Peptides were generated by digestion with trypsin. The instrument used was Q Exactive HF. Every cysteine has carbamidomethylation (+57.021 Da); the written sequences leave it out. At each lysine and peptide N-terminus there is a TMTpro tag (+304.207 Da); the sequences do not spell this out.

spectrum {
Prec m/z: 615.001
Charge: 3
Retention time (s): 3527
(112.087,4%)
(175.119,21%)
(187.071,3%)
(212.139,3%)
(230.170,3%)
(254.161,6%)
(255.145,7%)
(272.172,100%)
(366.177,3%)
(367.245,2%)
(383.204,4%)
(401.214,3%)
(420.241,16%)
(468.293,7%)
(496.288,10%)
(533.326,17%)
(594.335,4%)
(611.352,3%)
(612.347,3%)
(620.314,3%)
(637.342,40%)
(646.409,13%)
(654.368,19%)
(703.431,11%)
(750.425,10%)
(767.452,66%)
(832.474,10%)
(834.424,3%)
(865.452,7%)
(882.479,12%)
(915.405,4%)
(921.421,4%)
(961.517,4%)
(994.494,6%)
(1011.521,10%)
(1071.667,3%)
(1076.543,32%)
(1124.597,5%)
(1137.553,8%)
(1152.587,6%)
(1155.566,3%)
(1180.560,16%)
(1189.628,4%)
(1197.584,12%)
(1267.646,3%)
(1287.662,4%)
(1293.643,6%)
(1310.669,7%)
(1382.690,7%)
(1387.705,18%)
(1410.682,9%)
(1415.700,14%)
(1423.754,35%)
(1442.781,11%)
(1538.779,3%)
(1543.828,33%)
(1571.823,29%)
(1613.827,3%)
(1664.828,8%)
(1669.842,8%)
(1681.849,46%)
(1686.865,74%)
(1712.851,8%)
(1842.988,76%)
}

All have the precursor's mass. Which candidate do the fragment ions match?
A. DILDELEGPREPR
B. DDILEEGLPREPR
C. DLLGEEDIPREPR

Option C. b and y ions matched: 13 for A, 11 for B and 20 for C.

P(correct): 0.99
Assigned peaks: 272.172 is y2+; 1842.988 is precursor+; 767.452 is y6+; 637.342 is y5-NH3+; 1423.754 is y12+; 1543.828 is a11+; 1076.543 is b7+; 1571.823 is b11+; 175.119 is y1+; 654.368 is y5+; 533.326 is b2+; 1180.560 is y10-NH3+; 420.241 is b1+; 646.409 is b3+; 882.479 is y7+; 1197.584 is y10+; 1442.781 is b10+; 703.431 is b4+; 832.474 is b5+; 1011.521 is y8+; 496.288 is int. IPRE; 750.425 is y6-NH3+; 1310.669 is y11+; 865.452 is y7-NH3+; 255.145 is y2-NH3+; 1293.643 is y11-NH3+; 994.494 is y8-NH3+; 254.161 is y2-H2O+; 112.087 is imm. R-NH3; 383.204 is y3-H2O+; 961.517 is b6+; 1189.628 is b8+; 401.214 is y3+; 187.071 is int. GE; 367.245 is int. IPR